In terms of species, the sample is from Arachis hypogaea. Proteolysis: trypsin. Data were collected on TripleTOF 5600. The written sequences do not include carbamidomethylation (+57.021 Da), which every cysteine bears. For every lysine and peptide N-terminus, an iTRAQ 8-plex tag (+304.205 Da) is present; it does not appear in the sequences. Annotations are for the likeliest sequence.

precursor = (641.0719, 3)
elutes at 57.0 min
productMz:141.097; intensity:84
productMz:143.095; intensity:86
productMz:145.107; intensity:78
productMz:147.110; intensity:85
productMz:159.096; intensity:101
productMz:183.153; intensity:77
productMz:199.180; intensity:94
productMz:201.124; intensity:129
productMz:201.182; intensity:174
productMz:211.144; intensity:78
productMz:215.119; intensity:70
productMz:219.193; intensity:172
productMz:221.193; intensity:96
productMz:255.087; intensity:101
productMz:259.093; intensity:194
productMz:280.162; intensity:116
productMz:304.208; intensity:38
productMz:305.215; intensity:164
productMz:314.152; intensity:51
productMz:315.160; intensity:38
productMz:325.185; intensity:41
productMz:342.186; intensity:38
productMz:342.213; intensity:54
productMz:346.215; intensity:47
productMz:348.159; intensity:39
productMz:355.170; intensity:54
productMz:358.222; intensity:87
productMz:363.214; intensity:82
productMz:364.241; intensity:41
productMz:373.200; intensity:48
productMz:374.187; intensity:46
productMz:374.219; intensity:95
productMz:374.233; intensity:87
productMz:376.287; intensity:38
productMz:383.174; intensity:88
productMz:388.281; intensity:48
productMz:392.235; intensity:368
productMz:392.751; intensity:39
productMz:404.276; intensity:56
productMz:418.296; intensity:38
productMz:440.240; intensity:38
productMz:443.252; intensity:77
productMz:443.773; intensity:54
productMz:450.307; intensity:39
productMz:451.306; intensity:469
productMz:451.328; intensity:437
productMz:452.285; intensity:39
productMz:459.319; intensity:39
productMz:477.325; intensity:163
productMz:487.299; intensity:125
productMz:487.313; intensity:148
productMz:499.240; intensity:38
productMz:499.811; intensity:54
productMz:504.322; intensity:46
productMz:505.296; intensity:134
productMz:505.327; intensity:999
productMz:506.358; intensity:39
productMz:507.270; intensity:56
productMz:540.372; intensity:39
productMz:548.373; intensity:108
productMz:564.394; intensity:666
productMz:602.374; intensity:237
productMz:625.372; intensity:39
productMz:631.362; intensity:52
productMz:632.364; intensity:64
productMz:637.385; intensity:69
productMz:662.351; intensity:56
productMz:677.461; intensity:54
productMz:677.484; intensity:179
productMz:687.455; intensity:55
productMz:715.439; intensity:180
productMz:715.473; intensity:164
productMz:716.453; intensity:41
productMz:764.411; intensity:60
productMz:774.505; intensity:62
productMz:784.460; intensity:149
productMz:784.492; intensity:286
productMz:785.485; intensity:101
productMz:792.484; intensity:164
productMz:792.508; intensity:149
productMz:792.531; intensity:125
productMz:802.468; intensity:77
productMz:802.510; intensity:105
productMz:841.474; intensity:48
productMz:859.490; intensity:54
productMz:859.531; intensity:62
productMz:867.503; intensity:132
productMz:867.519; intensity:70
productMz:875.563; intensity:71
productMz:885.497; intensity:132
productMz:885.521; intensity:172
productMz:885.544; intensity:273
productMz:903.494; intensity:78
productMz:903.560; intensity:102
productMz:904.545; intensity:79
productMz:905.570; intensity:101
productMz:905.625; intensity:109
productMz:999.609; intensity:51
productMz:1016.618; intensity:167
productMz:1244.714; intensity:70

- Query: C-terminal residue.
  Residue: lysine (K).

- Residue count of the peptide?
  12 residues long.

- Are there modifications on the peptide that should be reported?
  No, none to report.

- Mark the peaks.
  443.252 = internal TLID | 477.325 = a2+ | 487.313 = b2-H2O+ | 505.327 = b2+ | 564.394 = y2+ | 602.374 = b3+ | 677.484 = y3+ | 715.473 = b4+ | 774.505 = y4-H2O+ | 784.492 = b5-H2O+ | 792.508 = y4+ | 802.510 = b5+ | 885.544 = b6-H2O+ | 903.560 = b6+ | 1016.618 = b7+

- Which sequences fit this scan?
  SLPLSTLIDILK
P(correct): 0.99

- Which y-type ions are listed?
  y2, y3 and y4.